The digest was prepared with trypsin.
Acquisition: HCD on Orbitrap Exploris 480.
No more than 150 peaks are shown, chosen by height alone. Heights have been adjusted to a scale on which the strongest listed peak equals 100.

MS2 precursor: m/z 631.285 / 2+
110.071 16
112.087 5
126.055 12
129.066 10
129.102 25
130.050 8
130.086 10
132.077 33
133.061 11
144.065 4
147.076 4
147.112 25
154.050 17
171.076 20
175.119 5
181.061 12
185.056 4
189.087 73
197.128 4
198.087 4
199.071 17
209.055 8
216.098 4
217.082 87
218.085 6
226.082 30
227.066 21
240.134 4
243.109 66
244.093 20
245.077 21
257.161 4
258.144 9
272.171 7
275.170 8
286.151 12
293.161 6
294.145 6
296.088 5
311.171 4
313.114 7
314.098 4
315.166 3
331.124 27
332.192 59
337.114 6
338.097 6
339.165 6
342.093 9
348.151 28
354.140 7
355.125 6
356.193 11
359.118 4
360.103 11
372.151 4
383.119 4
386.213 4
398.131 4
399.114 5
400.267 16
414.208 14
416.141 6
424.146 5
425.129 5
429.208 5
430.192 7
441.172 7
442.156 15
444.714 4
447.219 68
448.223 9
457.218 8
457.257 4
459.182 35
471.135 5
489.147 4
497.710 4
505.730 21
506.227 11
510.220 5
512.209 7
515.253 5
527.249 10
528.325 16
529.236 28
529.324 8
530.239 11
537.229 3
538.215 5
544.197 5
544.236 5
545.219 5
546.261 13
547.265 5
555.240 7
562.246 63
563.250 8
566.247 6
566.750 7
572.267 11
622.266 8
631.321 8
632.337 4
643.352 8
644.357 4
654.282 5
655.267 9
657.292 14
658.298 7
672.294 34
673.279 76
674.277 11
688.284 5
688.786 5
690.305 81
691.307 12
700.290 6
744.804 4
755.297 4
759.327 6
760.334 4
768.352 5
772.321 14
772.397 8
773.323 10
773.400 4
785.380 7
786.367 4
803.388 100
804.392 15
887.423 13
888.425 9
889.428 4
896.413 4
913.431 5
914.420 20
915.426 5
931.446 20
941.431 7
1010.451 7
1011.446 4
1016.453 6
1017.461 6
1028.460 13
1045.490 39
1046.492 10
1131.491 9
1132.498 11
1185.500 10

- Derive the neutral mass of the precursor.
  With 1.00728 as the proton mass, (m/z − 1.00728) × 2 = 1260.555 Da.

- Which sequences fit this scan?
  #1 SENQIQDN[Deamidated]GQK, 99%

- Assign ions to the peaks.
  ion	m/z
y1-18	129.10
y1-17	130.09
y1	147.11
a2	189.09
b2-18	199.07
EN-28 internal	216.10
b2	217.08
b2 M+1	218.09
EN-18 internal	226.08
NQ internal	243.11
EN internal	244.09
y2-18	257.16
y2-17	258.14
y2	275.17
b3-18	313.11
b3-17	314.10
y3-17	315.17
b3	331.12
y3	332.19
ENQ-18 internal	354.14
NQI internal	356.19
QDN[Deamidated] internal	359.12
ENQ internal	372.15
QDN[Deamidated]G internal	416.14
y4-18	429.21
y4-17	430.19
b4-18	441.17
b4-17	442.16
y4	447.22
y4 M+1	448.22
y8-18(2+)	457.22
b4	459.18
y5-18	544.24
y5-17	545.22
b5-17	555.24
y5	562.25
y5 M+1	563.25
b5	572.27
y6-18	672.29
y6-17	673.28
y6-17 M+1	674.28
y6	690.31
y6 M+1	691.31
y7-18	785.38
y7-17	786.37
y7	803.39
y7 M+1	804.39
y8-18	913.43
y8-17	914.42
y8-17 M+1	915.43
y8	931.45
y9-17	1028.46
y9	1045.49
y9 M+1	1046.49

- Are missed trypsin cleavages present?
  None.